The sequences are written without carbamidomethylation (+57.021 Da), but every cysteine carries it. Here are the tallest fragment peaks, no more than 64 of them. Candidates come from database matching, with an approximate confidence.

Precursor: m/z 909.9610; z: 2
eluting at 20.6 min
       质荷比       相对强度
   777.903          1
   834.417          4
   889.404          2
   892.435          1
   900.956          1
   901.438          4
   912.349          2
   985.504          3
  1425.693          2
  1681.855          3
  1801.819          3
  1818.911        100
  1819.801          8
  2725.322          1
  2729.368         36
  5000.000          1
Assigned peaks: 834.42 b7+ | 900.96 p-H2O++ | 901.44 p-NH3++ | 985.50 y8+ | 1425.69 y12+ | 1681.86 y14+ | 1818.91 p+
Rank 1: HQKPDLDPIQSEQQR (uncertain, 60%)
Precursor neutral mass: 1817.907 Da

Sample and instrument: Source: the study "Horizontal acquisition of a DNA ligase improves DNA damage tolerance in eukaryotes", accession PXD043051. Species: Adineta vaga. Conditions of this sample: material: whole animal soluble protein extract. The protein sample was treated with trypsin for digestion. The instrument in this experiment was timsTOF Pro.